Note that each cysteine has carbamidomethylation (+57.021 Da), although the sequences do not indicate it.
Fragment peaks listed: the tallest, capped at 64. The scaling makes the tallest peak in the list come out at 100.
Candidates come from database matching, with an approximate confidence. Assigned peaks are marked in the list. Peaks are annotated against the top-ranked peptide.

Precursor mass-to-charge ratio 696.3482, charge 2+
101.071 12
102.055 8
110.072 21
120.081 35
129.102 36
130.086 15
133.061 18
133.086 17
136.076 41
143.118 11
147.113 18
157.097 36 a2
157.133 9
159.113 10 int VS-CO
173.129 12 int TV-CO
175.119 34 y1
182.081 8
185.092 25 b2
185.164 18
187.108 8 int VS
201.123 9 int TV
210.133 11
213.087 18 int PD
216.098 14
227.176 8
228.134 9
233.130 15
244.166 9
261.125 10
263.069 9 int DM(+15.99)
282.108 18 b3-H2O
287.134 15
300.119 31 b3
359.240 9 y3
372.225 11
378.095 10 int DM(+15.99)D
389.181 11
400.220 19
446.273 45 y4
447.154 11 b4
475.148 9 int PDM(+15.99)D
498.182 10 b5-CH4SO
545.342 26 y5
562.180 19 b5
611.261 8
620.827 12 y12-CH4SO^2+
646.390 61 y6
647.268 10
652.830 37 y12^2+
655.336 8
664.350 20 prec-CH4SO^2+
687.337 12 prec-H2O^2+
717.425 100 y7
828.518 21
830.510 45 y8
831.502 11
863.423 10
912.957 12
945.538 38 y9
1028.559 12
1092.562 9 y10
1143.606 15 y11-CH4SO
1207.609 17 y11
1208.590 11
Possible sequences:
1. SPDM(+15.99)DLATVSALR, 99%
Formula: C57H98N16O22S
Calculated monoisotopic mass: 1390.6762 Da
Organism: Homo sapiens
Precursor neutral mass: 1390.682 Da
Order taken from the database: A11-L12

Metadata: In terms of species, the sample is from Homo sapiens. Sample conditions: extract: multidrug inhibitor bead kinase enrichment; method: 2 m monolithic silica-C18 column, Q Exactive. The peptide ions were fragmented by HCD.